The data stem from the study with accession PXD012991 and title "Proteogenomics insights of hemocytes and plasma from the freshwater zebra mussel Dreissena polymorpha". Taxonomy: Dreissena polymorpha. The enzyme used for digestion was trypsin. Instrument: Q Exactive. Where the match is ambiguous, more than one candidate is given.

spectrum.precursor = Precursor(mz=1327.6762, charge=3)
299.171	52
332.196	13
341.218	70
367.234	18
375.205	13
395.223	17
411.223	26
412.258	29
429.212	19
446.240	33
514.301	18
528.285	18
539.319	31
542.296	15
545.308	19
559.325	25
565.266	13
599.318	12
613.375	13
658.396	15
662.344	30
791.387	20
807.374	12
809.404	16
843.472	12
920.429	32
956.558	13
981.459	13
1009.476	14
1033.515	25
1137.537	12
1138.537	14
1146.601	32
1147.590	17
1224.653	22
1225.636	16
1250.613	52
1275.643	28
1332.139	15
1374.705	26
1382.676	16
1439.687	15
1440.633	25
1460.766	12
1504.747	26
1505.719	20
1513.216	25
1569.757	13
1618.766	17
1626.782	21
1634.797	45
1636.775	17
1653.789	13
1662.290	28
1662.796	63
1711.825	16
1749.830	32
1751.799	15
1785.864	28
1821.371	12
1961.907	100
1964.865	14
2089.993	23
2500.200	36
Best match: LNLAFVANLFNTYPALEKPDDMEVELIEETREEK
Confidence: 90%
PTMs: none
Molecular formula: C178H278N42O59S
Calculated monoisotopic mass: 3979.9765 Da
Error: +7.6 ppm
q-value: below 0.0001
Protein's organism: Dreissena polymorpha
Peaks accounted for: 662.34 y(5); 791.39 y(6); 920.43 y(7); 1033.52 y(8); 1146.60 y(9); 1275.64 y(10); 1374.71 y(11); 1634.80 y(13); 1749.83 y(14); 1961.91 y(16); 981.46 y(16)^2; 2089.99 y(17); 2500.20 y(21); 1250.61 y(21)^2; 1332.14 y(22)^2; 1382.68 y(23)^2; 1439.69 y(24)^2; 1513.22 y(25)^2; 1569.76 y(26)^2; 1626.78 y(27)^2; 1662.29 y(28)^2; 1711.83 y(29)^2; 341.22 b(3); 412.26 b(4); 559.33 b(5); 658.40 b(6); 843.47 b(8); 956.56 b(9); 1653.79 y(28)-NH3^2; 395.22 b(4)-NH3; 542.30 b(5)-NH3; 299.17 internal NLA; 332.20 internal LAF; 375.21 internal NLF; 411.22 internal PALE; 446.24 internal NLAF; 539.32 internal PALEK; 1662.80 y(28)^2+i